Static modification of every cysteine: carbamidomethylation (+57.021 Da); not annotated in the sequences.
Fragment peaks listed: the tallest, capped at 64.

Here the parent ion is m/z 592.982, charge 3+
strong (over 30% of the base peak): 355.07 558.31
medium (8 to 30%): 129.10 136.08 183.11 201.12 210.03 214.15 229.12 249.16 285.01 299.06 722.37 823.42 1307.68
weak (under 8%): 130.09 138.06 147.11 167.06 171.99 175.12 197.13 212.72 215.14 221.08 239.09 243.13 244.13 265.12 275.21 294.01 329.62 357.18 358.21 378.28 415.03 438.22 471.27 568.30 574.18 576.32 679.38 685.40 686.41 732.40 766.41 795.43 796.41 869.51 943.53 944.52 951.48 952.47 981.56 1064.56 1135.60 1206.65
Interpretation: VEQITAALQTGTSSDKK
Certainty: 99%
Modifications: none | Bond coverage: 11 of 16 | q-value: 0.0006 | Measured neutral mass: 1775.924 Da | Stretches of unproven order: V1-E2, G11-D15
Fragment annotation: 129.10 = y1-H2O, 130.09 = y1-NH3, 147.11 = y1, 201.12 = a2, 229.12 = b2, 244.13 = internal-TAA, 275.21 = y2, 357.18 = b3, 568.30 = y11²⁺, 722.37 = y7, 766.41 = y15-NH3²⁺, 823.42 = y8, 951.48 = y9, 1064.56 = y10, 1135.60 = y11, 1206.65 = y12, 1307.68 = y13

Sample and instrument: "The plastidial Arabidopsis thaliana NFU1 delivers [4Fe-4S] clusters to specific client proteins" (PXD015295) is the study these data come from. Species sampled: Arabidopsis thaliana. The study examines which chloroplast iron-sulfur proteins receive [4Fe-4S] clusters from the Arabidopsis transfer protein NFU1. The sample: material: seedlings; time: 14 days; extract: anti-GFP co-immunoprecipitate. Peptides were produced with trypsin as the protease. The mass spectrometer used for acquisition was Q Exactive. Fragment m/z values are singly charged equivalents where a charge could be assigned, and as recorded otherwise.